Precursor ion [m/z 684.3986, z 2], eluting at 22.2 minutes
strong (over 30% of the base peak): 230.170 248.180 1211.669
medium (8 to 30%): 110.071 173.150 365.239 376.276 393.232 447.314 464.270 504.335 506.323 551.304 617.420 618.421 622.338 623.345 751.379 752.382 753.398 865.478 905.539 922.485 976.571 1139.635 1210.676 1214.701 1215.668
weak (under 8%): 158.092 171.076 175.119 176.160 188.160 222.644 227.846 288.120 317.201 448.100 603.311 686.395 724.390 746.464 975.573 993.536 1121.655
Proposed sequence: (+229.16)-YASAELGAK(+229.16)
Chance of being right: 0.99
Molecular formula: C56[13C]8H104N12[15N]2O18
Theoretical neutral mass: 1366.7862 Da
Intensity explained: 43%
Cleavages seen: 8 of 8
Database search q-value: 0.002
Protein match: Retinol-binding protein 3 (RBP3, P10745)
Species: Homo sapiens
Residues whose order the peaks leave open: none
Ions assigned: whole tag at 230.170 | internal-SAE at 288.120 | a1 at 365.239 | y1 at 376.276 | b1 at 393.232 | y2 at 447.314 | b2 at 464.270 | y3 at 504.335 | b3 at 551.304 | y4 at 617.420 | b4 at 622.338 | y5 at 746.464 | b5 at 751.379 | y8 at 975.573

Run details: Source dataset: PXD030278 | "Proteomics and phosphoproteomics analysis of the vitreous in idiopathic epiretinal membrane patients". Organism of origin: Homo sapiens. Vitreous lysed with protease and phosphatase inhibitors, acetone-precipitated, trypsin-digested, TMT-labelled, high-pH RP fractionated into 9 fractions, IMAC phosphopeptide enrichment; nanoLC-MS/MS on Orbitrap Exploris 480 with FAIMS, DDA HCD. The proteins had been digested by trypsin. The peptide ions were fragmented by HCD; the mass spectrometer was Orbitrap Exploris 480.